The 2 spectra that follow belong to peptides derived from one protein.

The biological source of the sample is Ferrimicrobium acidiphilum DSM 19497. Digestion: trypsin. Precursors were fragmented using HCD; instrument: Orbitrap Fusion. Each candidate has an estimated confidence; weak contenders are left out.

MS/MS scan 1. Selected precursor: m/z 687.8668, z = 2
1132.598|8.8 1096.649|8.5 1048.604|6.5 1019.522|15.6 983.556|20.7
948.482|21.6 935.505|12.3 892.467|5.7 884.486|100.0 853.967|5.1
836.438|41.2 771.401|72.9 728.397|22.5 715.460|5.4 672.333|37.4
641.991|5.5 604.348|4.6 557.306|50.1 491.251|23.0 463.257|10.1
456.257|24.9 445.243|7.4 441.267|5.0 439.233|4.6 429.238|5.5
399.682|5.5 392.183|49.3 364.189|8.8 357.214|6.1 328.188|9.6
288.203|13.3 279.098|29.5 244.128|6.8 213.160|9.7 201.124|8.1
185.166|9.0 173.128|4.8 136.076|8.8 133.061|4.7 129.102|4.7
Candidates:
  YDLVIVDTPPSR, 0.99
Matched peaks: 456.257 = y4, 557.306 = y5 +T, 672.333 = y6 +D, 771.401 = y7 +V, 884.486 = y8 +I, 983.556 = y9 +V, 279.098 = b2 +YD, 392.183 = b3 +L, 491.251 = b4 +V, 439.233 = y4-17, 364.189 = a3, 463.257 = a4, 185.166 = int(LV-28), 213.160 = int(LV), 328.188 = int(DLV), 429.238 = int(IVDT), 136.076 = imm Y

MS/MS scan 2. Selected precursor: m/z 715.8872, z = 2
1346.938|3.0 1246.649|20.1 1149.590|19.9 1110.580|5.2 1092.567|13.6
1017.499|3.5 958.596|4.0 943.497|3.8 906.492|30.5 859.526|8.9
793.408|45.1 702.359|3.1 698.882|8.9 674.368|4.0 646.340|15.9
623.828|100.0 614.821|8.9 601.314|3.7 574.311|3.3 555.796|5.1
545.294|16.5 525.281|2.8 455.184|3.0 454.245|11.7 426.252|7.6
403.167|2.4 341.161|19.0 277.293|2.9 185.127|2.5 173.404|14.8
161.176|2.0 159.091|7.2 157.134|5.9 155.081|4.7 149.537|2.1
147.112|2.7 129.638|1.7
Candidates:
  ALPGWLFTPEATK, 0.99
Matched peaks: 147.112 = y1 +K, 545.294 = y5, 646.340 = y6 +T, 793.408 = y7 +F, 906.492 = y8 +L, 1092.567 = y9 +W, 1149.590 = y10 +G, 1246.649 = y11 +P, 623.828 = y11^2+, 185.127 = b2 +AL, 525.281 = b5 +PGW, 614.821 = y11-18^2+, 157.134 = a2, 155.081 = int(PG), 341.161 = int(PGW), 454.245 = int(LPGW), 601.314 = int(PGWLF), 702.359 = int(PGWLFT), 159.091 = imm W

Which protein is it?
Anion-transporting ATPase (FEAC_18510, A0A0D8FVU0).

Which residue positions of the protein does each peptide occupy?
YDLVIVDTPPSR (144-155), ALPGWLFTPEATK (279-291).

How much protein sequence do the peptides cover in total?
7% coverage, from 25 of 382 residues.